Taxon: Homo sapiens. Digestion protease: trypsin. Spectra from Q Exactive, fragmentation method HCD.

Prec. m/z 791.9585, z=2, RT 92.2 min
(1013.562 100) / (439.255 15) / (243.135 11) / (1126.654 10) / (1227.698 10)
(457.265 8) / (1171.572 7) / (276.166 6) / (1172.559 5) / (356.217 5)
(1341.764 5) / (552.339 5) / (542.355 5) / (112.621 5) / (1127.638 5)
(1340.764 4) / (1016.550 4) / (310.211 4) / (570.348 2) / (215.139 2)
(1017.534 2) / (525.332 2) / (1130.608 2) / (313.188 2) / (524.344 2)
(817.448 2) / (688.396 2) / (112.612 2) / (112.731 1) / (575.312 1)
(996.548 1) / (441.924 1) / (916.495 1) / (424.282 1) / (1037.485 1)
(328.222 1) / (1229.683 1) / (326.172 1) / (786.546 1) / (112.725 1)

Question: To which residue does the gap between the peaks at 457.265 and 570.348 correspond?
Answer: It works out to 113.083, which fits leucine or isoleucine (L/I) (residue mass 113.084).

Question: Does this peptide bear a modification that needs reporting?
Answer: None to report.

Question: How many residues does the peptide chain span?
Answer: Residues: 14.

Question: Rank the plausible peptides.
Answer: {"LELTLPVELLADTR": "99%"}

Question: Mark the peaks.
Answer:
215.139	a2
243.135	b2
276.166	y2
310.211	int. LPV
326.172	int. PVE
328.222	a3
356.217	b3
439.255	b4-H2O
457.265	b4
542.355	a5
552.339	b5-H2O
570.348	b5
575.312	y5
688.396	y6
817.448	y7
916.495	y8
1013.562	y9
1126.654	y10
1227.698	y11
1340.764	y12
1341.764	y12 M+1

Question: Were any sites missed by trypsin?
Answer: Zero.

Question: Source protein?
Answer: BPI fold-containing family B member 2 (BPIFB2, Q8N4F0), residues 108 to 121.

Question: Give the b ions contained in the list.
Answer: b2, b3, b4 and b5.

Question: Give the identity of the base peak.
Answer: Ion y9 is the peak at m/z 1013.562: the last 9 residues (PVELLADTR), charge 1+.